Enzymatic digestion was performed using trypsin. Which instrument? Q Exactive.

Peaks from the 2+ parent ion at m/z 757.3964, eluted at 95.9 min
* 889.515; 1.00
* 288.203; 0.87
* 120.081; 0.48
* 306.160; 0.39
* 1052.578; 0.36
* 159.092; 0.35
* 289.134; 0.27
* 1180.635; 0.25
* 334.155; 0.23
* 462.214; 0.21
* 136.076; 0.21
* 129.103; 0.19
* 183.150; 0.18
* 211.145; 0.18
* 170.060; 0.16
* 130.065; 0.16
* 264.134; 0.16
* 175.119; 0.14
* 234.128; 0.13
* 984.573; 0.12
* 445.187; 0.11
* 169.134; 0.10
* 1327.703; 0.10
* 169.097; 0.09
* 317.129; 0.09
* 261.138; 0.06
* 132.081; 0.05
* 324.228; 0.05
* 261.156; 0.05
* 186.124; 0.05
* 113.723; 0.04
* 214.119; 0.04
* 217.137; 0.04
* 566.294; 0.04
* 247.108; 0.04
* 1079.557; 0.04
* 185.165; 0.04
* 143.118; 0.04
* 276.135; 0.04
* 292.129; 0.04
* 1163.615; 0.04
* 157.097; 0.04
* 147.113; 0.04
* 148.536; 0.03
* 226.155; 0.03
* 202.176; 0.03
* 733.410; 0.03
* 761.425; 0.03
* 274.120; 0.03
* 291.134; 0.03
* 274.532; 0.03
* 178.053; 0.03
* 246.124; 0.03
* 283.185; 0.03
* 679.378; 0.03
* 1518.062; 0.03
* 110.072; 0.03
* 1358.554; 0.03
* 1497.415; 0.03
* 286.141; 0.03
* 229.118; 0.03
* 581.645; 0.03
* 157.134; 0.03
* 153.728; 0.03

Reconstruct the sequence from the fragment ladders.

Given a precursor m/z of 757.3964 and a charge of 2+, the neutral mass equals 1512.778 Da.

y ladder, read from the C-terminal end, beginning with water plus a proton (19.018):
y1 175.119: +156.101 = R
y2 288.203: +113.084 = L/I
y4 566.294: +278.091 = maybe D + Y, or F + M, or M + M(+15.99); order not shown
y5 679.378: +113.084 = L/I
y7 889.515: +210.137 = maybe L/I + P; order not shown
y8 1052.578: +163.063 = Y
y9 1180.635: +128.057 = Q
y10 1327.703: +147.068 = F
From the last y ion to the whole peptide (MH+): 186.08 = W

b ions, from the N-terminus, starting at a proton (1.007):
b2 334.155: +333.148 = maybe F + W; order not shown
b3 462.214: +128.059 = Q

So far the sequence reads WFQY(210.137 Da)L(278.091 Da)LR, with masses in place of the unread parts. Leu and Ile weigh the same, so both are written L.

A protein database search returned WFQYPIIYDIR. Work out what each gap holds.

PI accounts for the 210.137 gap (calc. 210.137).
YD accounts for the 278.091 gap (calc. 278.090).
Its calculated mass is 1512.777 Da, and the precursor gives 1512.778.

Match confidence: 0.99
Marked peaks:
175.119 → y1
288.203 → y2
566.294 → y4
679.378 → y5
889.515 → y7
1052.578 → y8
1180.635 → y9
1327.703 → y10
334.155 → b2
462.214 → b3
1163.615 → y9-NH3
445.187 → b3-NH3
306.160 → a2
183.150 → PI-CO internal
211.145 → PI internal
229.118 → DI internal
264.134 → QY-CO internal
276.135 → FQ internal
292.129 → QY internal
324.228 → PII internal
120.081 → immonium F
136.076 → immonium Y
159.092 → immonium W